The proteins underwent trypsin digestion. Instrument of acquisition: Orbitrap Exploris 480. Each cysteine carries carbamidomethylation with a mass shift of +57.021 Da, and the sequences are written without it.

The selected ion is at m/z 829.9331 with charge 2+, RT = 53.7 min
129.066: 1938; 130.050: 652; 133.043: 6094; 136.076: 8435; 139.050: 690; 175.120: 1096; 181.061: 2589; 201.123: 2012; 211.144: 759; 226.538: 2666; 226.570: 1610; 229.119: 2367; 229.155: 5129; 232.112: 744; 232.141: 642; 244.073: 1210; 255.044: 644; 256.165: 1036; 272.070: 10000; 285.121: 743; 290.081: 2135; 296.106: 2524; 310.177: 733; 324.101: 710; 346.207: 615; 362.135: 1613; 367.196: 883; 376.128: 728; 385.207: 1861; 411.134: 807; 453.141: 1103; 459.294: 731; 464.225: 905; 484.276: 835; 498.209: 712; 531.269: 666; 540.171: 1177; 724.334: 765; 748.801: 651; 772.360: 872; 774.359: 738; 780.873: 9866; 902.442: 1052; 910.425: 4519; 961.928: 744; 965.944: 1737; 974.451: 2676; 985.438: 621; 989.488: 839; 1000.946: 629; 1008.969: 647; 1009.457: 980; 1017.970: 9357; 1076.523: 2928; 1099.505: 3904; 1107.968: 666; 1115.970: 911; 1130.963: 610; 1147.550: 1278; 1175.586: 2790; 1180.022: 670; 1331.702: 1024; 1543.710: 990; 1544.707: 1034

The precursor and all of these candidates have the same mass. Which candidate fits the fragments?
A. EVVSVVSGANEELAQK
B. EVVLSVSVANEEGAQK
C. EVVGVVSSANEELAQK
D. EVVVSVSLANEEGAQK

The answer is EVVGVVSSANEELAQK, option C.

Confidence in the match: 99%
What each peak is: 201.123 a2; 229.119 b2; 310.177 b3-H2O; 346.207 y3; 367.196 b4-H2O; 385.207 b4; 459.294 y4; 484.276 b5; 902.442 y8; 989.488 y9; 1076.523 y10; 1175.586 y11; 1331.702 y13